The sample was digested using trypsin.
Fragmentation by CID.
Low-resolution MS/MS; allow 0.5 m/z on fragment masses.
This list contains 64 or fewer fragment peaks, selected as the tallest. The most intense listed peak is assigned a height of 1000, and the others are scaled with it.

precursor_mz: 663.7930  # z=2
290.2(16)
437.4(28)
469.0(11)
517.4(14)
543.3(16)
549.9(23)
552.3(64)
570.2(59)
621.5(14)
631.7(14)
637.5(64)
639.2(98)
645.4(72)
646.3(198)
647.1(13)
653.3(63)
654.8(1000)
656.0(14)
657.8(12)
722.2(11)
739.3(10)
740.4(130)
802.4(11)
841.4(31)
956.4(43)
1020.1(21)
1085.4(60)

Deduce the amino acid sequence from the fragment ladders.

The precursor at m/z 663.7930, charge 2+, has a neutral mass of 1325.571 Da.

Starting from water plus a proton (19.018), the y series reads from the C-terminus:
y2 290.2: +271.2 = maybe D + R; order not shown
y3 437.4: +147.2 = F
y4 552.3: +114.9 = D
y5 639.2: +86.9 = S
y6 740.4: +101.2 = T
y7 841.4: +101.0 = T
y8 956.4: +115.0 = D
y9 1085.4: +129.0 = E
How far from the last y ion to MH+? 241.2 = maybe K/Q + L/I; order not shown

That gives [gap 241.2]EDTTSDF[gap 271.2]; these steps do not settle the rest.

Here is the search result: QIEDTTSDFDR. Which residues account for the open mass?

241.2 = QI (calculated 241.143)
271.2 = DR (calculated 271.128)
Calculated mass 1325.574 Da; observed 1325.571 Da.

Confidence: near certain, 99%
Ions assigned: 290.2 = y2 | 437.4 = y3 | 552.3 = y4 | 570.2 = b5-NH3 | 639.2 = y5 | 654.8 = p-H2O²⁺ | 740.4 = y6 | 841.4 = y7 | 956.4 = y8 | 1085.4 = y9